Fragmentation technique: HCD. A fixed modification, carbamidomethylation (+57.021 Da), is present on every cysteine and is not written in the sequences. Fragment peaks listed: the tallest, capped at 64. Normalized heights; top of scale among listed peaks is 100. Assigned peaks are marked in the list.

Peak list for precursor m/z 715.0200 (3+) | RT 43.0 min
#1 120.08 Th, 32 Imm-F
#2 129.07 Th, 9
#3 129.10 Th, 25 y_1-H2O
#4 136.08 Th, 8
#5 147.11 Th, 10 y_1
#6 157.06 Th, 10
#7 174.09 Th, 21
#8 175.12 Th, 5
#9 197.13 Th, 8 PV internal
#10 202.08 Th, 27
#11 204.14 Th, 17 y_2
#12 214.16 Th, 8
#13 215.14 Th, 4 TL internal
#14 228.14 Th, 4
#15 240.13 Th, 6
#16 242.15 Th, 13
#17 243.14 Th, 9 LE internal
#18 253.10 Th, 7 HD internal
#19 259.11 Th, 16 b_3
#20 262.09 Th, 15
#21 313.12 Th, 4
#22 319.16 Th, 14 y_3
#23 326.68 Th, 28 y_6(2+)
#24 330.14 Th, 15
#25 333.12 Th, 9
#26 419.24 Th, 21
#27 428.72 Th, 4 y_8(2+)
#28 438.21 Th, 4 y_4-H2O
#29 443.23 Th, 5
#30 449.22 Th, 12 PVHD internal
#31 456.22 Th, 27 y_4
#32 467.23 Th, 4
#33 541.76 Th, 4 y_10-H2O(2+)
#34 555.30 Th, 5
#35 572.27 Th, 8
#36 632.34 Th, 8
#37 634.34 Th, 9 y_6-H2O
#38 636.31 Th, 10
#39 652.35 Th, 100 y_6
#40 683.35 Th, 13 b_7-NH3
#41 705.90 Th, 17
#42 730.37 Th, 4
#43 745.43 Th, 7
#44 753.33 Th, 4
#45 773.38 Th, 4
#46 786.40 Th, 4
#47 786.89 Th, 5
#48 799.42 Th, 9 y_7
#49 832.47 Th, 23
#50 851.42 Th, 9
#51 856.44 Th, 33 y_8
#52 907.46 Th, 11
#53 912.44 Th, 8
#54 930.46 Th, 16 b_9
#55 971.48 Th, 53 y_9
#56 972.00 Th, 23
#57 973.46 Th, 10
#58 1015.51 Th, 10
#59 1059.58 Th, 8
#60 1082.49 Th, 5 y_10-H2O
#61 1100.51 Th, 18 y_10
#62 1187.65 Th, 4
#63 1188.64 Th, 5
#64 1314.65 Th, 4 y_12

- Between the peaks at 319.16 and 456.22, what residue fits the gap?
  The separation is 137.06, consistent with histidine (H) at residue mass 137.06.

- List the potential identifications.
  (carb)-AGSTLARETLEDGFPVHDGK
Probability correct: 90%
Lower-ranked matches: n/a

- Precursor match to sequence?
  The calculated value is m/z 715.0187, and the resulting error is +1.9 ppm.

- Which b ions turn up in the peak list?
  b3 and b9.

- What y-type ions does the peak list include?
  y1, y2, y3, y4, y6, y7, y8, y9, y10 and y12.